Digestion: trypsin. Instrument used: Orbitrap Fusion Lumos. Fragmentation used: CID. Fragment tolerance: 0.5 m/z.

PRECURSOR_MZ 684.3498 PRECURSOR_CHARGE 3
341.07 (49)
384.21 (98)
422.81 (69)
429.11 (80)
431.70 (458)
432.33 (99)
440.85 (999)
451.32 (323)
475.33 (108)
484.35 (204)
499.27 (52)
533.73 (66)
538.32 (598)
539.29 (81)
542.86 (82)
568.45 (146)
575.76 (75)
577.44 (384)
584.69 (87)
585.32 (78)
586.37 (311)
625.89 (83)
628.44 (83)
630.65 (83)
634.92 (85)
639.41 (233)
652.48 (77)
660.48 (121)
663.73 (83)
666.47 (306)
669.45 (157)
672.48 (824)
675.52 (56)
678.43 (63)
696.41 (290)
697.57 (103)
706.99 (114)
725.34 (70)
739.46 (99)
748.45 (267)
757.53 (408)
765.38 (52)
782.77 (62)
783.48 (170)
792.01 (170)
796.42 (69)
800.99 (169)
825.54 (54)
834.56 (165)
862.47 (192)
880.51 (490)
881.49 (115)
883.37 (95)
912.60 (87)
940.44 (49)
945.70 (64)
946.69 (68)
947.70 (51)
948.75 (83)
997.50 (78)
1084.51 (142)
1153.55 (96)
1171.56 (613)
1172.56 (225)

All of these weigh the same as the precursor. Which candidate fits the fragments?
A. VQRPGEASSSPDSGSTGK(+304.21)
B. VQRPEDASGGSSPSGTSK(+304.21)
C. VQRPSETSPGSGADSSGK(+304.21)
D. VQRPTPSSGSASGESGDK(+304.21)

B, VQRPEDASGGSSPSGTSK(+304.21). Matched b and y fragment ions: 10 for A, 29 for B, 7 for C and 7 for D.

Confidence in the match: 99%
Interpreted peaks: b3 at 384.21, y6^2 at 440.85, y1 at 451.32, y7^2 at 484.35, b10^2 at 499.27, b11-H2O^2 at 533.73, y2 at 538.32, y2 iso1 at 539.29, b11^2 at 542.86, b12-H2O^2 at 577.44, y10^2 at 584.69, b12^2 at 586.37, b13-H2O^2 at 625.89, y11^2 at 628.44, b13^2 at 634.92, y3 at 639.41, y12^2 at 663.73, b14-H2O^2 at 669.45, y4 at 696.41, y4 iso1 at 697.57, b15^2 at 706.99, b6 at 725.34, b16-H2O^2 at 748.45, b16^2 at 757.53, y5-H2O at 765.38, y5 at 783.48, b17-H2O^2 at 792.01, b7 at 796.42, b17^2 at 800.99, y15-H2O^2 at 825.54, y15^2 at 834.56, y6-H2O at 862.47, y6 at 880.51, y6 iso1 at 881.49, b8 at 883.37, y16^2 at 912.60, b9 at 940.44, b10 at 997.50, b11 at 1084.51, b12-H2O at 1153.55, b12 at 1171.56, b12 iso1 at 1172.56